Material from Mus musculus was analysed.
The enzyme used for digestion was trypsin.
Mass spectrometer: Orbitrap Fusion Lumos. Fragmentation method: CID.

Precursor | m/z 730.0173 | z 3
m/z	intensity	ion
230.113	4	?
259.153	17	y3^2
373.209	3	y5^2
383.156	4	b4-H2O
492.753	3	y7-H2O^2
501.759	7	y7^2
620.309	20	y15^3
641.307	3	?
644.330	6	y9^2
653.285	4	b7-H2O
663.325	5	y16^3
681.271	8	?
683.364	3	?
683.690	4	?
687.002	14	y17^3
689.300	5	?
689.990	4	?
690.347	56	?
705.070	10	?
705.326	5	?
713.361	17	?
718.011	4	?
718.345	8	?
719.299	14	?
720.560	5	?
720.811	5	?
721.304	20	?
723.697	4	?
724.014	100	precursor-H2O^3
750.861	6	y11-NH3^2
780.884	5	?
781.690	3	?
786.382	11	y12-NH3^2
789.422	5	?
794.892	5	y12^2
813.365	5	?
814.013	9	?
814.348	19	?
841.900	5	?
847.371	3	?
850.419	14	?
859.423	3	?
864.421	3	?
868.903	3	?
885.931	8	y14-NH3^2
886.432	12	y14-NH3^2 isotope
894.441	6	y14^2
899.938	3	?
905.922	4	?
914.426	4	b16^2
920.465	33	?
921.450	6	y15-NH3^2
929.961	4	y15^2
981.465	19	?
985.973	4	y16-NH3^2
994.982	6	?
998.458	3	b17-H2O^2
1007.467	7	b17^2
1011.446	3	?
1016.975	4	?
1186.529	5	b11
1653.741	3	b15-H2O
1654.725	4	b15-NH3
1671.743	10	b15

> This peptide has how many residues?
Number of residues: 18.

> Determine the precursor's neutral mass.
The calculation (m/z − 1.00728) × 3 returns 2187.030 Da.

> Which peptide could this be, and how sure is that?
EAEAAQATEREQEIDRWR
Certainty: 99%
Other contenders: none found